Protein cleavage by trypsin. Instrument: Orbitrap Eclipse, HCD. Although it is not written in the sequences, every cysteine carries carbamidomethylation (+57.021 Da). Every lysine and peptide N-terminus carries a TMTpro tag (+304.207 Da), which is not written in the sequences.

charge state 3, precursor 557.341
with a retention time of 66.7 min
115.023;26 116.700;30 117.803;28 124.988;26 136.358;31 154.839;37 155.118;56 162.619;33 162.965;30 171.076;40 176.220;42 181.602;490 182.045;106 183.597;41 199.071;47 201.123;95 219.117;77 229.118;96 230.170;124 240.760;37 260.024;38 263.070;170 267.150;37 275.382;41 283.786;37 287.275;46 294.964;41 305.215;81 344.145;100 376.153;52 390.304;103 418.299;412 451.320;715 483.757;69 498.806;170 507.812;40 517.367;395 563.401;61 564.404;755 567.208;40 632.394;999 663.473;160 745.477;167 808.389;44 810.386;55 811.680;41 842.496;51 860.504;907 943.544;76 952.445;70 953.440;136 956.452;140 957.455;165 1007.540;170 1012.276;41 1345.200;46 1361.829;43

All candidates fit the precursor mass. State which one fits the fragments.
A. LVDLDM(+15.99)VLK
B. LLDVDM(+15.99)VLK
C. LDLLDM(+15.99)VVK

Option A, LVDLDM(+15.99)VLK. Series b and y, matched ions: 9 for A, 7 for B and 2 for C.

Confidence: 99%
Labelled peaks: 632.394 b3, 860.504 b5, 564.404 y2, 451.320 y1, 418.299 b1, 517.367 b2, 263.070 int(DM(+15.99)), 1007.540 b6, 745.477 b4, 663.473 y3, 390.304 a1, 344.145 int(DLD), 229.118 int(DL), 201.123 int(DL-CO), 305.215 tag ion, 943.544 b6-CH4SO, 376.153 int(LDM(+15.99)), 842.496 b5-H2O